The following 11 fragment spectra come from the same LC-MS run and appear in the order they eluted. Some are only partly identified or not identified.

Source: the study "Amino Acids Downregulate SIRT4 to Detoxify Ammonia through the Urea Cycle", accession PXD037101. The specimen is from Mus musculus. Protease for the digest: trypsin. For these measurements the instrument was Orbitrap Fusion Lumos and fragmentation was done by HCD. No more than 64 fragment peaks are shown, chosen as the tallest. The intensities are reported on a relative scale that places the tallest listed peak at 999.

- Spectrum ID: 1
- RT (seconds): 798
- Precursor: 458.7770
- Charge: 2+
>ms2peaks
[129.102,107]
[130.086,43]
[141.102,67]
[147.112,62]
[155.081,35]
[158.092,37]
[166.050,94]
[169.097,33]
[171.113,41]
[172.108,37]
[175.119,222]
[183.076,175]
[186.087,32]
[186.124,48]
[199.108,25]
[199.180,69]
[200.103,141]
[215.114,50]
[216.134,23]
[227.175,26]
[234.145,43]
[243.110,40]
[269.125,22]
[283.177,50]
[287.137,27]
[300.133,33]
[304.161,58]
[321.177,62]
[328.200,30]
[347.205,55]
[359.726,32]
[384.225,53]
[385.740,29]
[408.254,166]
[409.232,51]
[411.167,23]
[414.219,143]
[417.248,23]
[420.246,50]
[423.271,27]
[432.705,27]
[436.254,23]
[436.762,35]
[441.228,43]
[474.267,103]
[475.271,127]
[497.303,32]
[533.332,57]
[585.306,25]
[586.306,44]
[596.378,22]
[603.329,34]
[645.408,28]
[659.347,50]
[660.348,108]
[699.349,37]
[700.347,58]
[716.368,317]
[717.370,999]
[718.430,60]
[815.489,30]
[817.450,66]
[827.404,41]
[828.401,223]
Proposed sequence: TPK[+57.0215]IVSSK
Confidence in the match: 40%
Explained peaks: {"147.112": "y1", "234.145": "y2", "321.177": "y3", "420.246": "y4", "533.332": "y5", "359.726": "y6++", "815.489": "y7", "408.254": "y7++", "199.108": "b2", "384.225": "b3", "497.303": "b4", "596.378": "b5", "129.102": "y1-H2O", "130.086": "y1-NH3", "216.134": "y2-H2O", "171.113": "a2"}

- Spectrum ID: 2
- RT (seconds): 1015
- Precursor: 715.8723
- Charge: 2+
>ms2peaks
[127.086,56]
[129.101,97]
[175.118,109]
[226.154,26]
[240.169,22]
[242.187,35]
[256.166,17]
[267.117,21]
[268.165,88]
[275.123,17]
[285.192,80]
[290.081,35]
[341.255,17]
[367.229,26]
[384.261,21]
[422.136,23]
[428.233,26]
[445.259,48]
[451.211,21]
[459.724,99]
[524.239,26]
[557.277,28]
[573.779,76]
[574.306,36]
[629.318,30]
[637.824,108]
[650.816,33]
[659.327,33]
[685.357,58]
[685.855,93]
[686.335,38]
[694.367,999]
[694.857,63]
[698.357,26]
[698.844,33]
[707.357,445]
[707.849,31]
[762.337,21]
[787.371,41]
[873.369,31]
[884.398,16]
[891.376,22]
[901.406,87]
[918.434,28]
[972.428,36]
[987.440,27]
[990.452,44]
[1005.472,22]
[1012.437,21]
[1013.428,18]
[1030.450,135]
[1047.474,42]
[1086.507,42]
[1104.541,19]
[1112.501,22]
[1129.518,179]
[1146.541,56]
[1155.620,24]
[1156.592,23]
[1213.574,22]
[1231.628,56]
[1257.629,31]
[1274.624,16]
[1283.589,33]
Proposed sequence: IK[+43.0058]VENTEENRR
Confidence in the match: 45%
Next best: [+43.0058]-IKVENTEENRR 40%
Protein match: Fructose-bisphosphate aldolase B (Aldob, Q91Y97)
Explained peaks under the best match: {"175.118": "y1", "445.259": "y3", "574.306": "y4", "918.434": "y7", "459.724": "y7++", "1047.474": "y8", "524.239": "y8++", "1146.541": "y9", "573.779": "y9++", "659.327": "y10++", "285.192": "b2", "384.261": "b3", "428.233": "y3-NH3", "557.277": "y4-NH3", "686.335": "y5-NH3", "787.371": "y6-NH3", "901.406": "y7-NH3", "451.211": "y7-NH3++", "1030.450": "y8-NH3", "1129.518": "y9-NH3", "650.816": "y10-NH3++", "268.165": "b2-NH3", "367.229": "b3-NH3", "707.357": "prec-NH3++"}

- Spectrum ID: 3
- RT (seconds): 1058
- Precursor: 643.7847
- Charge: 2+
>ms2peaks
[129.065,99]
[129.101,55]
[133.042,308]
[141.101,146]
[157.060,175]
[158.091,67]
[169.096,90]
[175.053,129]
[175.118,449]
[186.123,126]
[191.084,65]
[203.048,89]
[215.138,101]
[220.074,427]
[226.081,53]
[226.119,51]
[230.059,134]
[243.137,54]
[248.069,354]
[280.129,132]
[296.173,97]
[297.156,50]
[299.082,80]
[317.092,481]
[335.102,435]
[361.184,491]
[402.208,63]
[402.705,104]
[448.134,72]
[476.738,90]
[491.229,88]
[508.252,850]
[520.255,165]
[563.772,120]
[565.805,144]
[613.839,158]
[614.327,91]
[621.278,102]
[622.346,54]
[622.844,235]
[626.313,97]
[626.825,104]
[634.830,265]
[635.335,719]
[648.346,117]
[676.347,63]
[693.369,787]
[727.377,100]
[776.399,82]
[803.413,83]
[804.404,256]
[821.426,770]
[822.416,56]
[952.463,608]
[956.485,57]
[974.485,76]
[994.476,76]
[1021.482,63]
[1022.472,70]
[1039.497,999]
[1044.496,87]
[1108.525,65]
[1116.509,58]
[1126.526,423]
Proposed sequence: C[+57.0215]SSMQK[+57.0215]FGER
Confidence in the match: 90%
Protein match: Albumin (Alb, P07724)
Explained peaks: {"175.118": "y1", "361.184": "y3", "508.252": "y4", "693.369": "y5", "821.426": "y6", "952.463": "y7", "476.738": "y7++", "1039.497": "y8", "520.255": "y8++", "1126.526": "y9", "563.772": "y9++", "248.069": "b2", "335.102": "b3", "158.091": "y1-NH3", "491.229": "y4-NH3", "676.347": "y5-NH3", "803.413": "y6-H2O", "804.404": "y6-NH3", "402.208": "y6-H2O++", "402.705": "y6-NH3++", "1021.482": "y8-H2O", "1022.472": "y8-NH3", "1108.525": "y9-H2O", "230.059": "b2-H2O", "317.092": "b3-H2O", "448.134": "b4-H2O", "133.042": "a1", "220.074": "a2"}

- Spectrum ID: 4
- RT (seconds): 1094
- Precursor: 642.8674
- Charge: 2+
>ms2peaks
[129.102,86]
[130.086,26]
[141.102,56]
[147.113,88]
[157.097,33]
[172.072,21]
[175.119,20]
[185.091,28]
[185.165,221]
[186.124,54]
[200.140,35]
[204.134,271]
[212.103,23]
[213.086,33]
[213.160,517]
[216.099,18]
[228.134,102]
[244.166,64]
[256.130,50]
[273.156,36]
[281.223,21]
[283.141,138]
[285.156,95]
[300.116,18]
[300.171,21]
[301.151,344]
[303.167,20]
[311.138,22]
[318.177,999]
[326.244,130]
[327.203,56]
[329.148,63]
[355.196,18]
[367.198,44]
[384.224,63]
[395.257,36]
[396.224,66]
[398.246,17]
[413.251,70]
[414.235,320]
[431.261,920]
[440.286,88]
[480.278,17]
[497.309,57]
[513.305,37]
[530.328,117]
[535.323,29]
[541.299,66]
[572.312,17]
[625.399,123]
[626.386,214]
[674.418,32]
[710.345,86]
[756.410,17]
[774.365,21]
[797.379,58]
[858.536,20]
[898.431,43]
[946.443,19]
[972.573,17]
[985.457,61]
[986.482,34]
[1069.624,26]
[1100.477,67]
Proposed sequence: TNPNAIK[+57.0215]TIQK
Confidence in the match: 35%
Explained peaks: {"147.113": "y1", "674.418": "y5", "858.536": "y7", "972.573": "y8", "1069.624": "y9", "535.323": "y9++", "216.099": "b2", "129.102": "y1-H2O", "130.086": "y1-NH3", "285.156": "a3"}

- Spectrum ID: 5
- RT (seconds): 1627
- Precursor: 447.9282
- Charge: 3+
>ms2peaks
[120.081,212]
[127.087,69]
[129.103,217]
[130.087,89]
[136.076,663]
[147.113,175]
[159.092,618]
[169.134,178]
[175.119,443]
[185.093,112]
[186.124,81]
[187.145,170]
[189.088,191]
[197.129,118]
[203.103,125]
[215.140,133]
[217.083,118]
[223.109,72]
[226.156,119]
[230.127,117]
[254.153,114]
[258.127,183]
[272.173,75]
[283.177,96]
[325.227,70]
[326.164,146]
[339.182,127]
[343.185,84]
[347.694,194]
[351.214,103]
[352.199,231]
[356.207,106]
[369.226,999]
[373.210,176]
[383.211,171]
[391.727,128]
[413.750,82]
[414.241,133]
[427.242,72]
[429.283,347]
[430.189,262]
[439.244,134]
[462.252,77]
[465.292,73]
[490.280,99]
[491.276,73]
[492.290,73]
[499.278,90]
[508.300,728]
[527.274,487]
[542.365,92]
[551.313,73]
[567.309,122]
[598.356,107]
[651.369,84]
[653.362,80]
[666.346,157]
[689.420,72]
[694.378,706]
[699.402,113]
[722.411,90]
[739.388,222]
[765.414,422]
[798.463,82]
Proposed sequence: YPVGVHFLPK[+57.0215]K
Confidence in the match: 40%
Explained peaks: {"147.113": "y1", "429.283": "y3", "542.365": "y4", "413.750": "y6++", "129.103": "y1-H2O", "130.087": "y1-NH3", "120.081": "F immonium", "136.076": "Y immonium"}

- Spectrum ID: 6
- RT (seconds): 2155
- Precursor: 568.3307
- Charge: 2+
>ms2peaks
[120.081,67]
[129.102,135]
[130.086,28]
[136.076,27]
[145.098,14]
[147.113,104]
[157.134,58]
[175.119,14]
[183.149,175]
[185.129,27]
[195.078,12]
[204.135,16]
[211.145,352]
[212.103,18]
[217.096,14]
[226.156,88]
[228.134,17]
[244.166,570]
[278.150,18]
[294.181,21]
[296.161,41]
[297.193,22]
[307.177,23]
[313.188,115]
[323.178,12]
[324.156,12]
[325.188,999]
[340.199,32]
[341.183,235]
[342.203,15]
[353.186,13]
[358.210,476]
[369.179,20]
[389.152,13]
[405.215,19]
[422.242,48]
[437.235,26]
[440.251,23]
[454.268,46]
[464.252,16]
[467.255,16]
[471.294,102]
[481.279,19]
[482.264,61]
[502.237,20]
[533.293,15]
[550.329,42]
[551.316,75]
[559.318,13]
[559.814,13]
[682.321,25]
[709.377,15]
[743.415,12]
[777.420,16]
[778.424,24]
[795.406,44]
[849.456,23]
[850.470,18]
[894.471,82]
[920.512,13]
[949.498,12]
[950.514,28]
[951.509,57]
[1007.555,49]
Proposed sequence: KLVLC[+57.0215]EVFK
Confidence in the match: 90%
Explained peaks: {"147.113": "y1", "294.181": "y2", "682.321": "y5", "795.406": "y6", "894.471": "y7", "1007.555": "y8", "743.415": "b6", "129.102": "y1-H2O", "130.086": "y1-NH3", "559.318": "prec-H2O++", "559.814": "prec-NH3++", "120.081": "F immonium"}

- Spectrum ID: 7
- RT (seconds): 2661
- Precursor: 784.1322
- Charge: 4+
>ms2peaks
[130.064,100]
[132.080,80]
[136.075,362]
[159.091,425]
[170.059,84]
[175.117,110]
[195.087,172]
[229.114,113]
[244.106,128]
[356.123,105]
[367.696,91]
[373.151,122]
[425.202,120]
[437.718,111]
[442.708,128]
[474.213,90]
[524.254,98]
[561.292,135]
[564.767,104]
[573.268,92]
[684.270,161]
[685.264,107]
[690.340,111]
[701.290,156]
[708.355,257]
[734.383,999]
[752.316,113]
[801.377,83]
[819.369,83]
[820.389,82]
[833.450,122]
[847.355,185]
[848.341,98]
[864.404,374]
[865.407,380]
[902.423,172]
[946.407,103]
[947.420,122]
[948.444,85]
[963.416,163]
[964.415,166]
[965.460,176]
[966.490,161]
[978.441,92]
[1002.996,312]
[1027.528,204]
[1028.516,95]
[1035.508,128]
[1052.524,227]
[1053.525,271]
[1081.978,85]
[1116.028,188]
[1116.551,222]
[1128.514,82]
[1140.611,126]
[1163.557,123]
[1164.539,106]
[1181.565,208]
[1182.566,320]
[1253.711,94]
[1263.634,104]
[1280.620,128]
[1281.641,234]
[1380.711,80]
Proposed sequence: HGSKPMYTPEPDIC[+57.0215]HELLGHVPLFSDR isolated at M+1
Confidence in the match: 90%
Protein match: Phenylalanine-4-hydroxylase (Pah, P16331)
Explained peaks: {"175.117": "y1", "524.254": "y4", "734.383": "y6", "367.696": "y6++", "833.450": "y7", "1027.528": "y9", "1140.611": "y10", "1253.711": "y11", "1002.996": "y17++", "1116.028": "y19++", "195.087": "b2", "801.377": "b7", "902.423": "b8", "1128.514": "b10", "564.767": "b10++", "948.444": "b25+++", "442.708": "b8-H2O++", "425.202": "internal TPEP", "136.075": "Y immonium"}

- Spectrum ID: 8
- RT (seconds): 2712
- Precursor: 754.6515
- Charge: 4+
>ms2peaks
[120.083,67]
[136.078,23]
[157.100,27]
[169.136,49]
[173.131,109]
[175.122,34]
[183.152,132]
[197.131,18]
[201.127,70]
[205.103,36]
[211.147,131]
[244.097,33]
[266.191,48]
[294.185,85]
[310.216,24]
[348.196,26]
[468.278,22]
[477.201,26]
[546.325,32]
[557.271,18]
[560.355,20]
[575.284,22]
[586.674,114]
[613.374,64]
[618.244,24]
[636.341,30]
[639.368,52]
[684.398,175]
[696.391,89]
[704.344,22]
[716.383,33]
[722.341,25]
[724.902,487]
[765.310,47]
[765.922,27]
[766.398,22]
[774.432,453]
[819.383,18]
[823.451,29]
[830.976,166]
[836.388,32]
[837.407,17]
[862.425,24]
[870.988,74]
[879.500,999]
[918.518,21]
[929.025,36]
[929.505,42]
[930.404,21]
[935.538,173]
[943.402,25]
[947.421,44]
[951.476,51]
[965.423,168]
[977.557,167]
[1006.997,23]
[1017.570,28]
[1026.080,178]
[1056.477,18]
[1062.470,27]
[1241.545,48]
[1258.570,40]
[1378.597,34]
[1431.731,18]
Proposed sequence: SLFSSAENEPPVPLVGNWRPPQPVK[+57.0215]GR
Confidence in the match: 70%
Explained peaks: {"175.122": "y1", "613.374": "y5", "935.538": "y8", "468.278": "y8++", "546.325": "y9++", "639.368": "y10++", "696.391": "y11++", "724.902": "y12++", "774.432": "y13++", "830.976": "y14++", "879.500": "y15++", "586.674": "y15+++", "929.025": "y16++", "977.557": "y17++", "1026.080": "y18++", "684.398": "y18+++", "201.127": "b2", "348.196": "b3", "722.341": "b7", "836.388": "b8", "965.423": "b9", "1062.470": "b10", "1258.570": "b12", "918.518": "y8-NH3", "716.383": "y12-NH3++", "765.922": "y13-NH3++", "870.988": "y15-NH3++", "1017.570": "y18-NH3++", "575.284": "b6-H2O", "947.421": "b9-H2O", "1241.545": "b12-NH3", "173.131": "a2", "197.131": "internal PV", "120.083": "F immonium"}

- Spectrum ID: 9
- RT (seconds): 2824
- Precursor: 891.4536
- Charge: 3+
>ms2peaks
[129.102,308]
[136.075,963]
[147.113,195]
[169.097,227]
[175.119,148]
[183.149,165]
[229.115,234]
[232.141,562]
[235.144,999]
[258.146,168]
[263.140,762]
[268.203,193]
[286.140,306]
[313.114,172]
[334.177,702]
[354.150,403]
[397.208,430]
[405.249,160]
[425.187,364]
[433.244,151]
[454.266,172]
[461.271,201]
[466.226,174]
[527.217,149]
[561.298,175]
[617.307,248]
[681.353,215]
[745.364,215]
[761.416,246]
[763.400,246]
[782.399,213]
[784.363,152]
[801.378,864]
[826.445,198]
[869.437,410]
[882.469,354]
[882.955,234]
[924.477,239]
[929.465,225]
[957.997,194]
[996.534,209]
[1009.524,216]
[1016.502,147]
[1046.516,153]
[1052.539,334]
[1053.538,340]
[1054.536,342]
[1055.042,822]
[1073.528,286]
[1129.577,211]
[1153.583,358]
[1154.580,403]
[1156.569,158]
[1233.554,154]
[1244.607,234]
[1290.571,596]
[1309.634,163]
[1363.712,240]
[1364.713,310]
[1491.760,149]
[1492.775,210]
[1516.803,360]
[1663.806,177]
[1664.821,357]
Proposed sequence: YVAVMPPHIGDQ[+0.9840]PLTGAYTVTLDGR
Confidence in the match: 95%
Protein match: Flavin reductase (NADPH) (Blvrb, Q923D2)
Explained peaks: {"175.119": "y1", "232.141": "y2", "561.298": "y5", "761.416": "y7", "924.477": "y8", "1052.539": "y10", "1153.583": "y11", "1363.712": "y13", "1492.775": "y14", "1664.821": "y16", "957.997": "y18++", "1055.042": "y20++", "263.140": "b2", "334.177": "b3", "433.244": "b4", "1309.634": "b12", "1046.516": "y20-NH3++", "1154.580": "b22-H2O++", "235.144": "a2", "405.249": "a4", "286.140": "internal IGD", "617.307": "internal PPHIGD", "136.075": "Y immonium", "1053.538": "y10 isotope", "1054.536": "y10 2nd isotope", "1364.713": "y13 isotope"}

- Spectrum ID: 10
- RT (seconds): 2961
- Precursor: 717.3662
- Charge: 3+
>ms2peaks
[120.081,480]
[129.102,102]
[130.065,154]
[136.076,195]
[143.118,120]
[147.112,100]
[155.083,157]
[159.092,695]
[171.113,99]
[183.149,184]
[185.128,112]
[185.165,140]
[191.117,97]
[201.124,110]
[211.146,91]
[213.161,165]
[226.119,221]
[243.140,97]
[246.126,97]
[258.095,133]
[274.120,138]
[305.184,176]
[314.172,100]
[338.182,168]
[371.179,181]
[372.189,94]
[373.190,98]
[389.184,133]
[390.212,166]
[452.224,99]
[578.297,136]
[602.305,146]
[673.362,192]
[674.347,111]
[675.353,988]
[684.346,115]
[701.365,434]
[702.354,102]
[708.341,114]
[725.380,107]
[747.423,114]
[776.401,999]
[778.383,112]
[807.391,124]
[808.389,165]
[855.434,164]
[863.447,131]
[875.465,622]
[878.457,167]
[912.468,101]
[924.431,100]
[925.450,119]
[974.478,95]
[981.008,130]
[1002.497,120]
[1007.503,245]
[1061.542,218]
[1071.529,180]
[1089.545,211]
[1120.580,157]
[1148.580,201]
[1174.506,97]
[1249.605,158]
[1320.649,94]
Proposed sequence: GK[+57.0215]FPDVPGFSWVTPC[+57.0215]ISAK
Confidence in the match: 60%
Next best: [+57.0215]-GKFPDVPGFSWVTPC[+57.0215]ISAK 15%
Explained peaks under the best match: {"147.112": "y1", "305.184": "y3", "578.297": "y5", "675.353": "y6", "338.182": "y6++", "776.401": "y7", "875.465": "y8", "1061.542": "y9", "1148.580": "y10", "243.140": "b2", "390.212": "b3", "602.305": "b5", "701.365": "b6", "855.434": "b8", "1002.497": "b9", "1089.545": "b10", "129.102": "y1-H2O", "201.124": "y2-NH3", "226.119": "b2-NH3", "373.190": "b3-NH3", "684.346": "b6-NH3", "1071.529": "b10-H2O", "778.383": "b14-NH3++", "155.083": "internal PG", "246.126": "internal SW-CO", "274.120": "internal SW", "389.184": "internal PGFS", "120.081": "F immonium", "159.092": "W immonium"}

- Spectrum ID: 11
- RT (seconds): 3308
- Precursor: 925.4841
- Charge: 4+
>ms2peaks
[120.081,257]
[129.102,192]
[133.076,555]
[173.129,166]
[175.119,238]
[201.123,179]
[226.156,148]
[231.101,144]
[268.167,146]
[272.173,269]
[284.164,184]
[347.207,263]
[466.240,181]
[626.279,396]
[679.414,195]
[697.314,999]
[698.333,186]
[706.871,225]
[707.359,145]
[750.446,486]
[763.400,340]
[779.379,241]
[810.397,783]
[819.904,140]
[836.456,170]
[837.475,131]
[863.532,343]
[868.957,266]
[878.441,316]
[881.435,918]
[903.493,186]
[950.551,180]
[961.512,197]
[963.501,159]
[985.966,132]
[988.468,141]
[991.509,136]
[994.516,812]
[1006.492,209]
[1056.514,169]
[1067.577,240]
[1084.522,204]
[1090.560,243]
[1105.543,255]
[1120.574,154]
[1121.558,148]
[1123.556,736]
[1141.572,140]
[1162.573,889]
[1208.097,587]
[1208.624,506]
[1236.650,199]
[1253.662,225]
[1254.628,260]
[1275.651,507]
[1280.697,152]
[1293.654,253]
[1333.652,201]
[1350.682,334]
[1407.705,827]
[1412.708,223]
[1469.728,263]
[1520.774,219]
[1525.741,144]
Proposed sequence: M[+15.9949]FEKLEKSPKPVVAAISGSC[+57.0215]LGGGLELAIAC[+57.0215]QYR isolated at M+3
Confidence in the match: 40%
Next best: MFEKLEKSPKP[+15.9949]VVAAISGSC[+57.0215]LGGGLELAIAC[+57.0215]QYR isolated at M+3 30%; MFEKLEKSP[+15.9949]KPVVAAISGSC[+57.0215]LGGGLELAIAC[+57.0215]QYR isolated at M+3 15%
Protein match: Trifunctional enzyme subunit alpha, mitochondrial (Hadha, Q8BMS1)
Explained peaks under the best match: {"175.119": "y1", "466.240": "y3", "626.279": "y4", "697.314": "y5", "810.397": "y6", "881.435": "y7", "994.516": "y8", "1123.556": "y9", "1236.650": "y10", "1293.654": "y11", "1350.682": "y12", "1407.705": "y13", "1520.774": "y14", "836.456": "b15++", "1105.543": "y9-H2O", "1275.651": "y11-H2O", "1333.652": "y12-NH3", "991.509": "b8-H2O", "706.871": "b12-H2O++", "173.129": "internal IS-CO", "201.123": "internal IS", "226.156": "internal PK", "120.081": "F immonium"}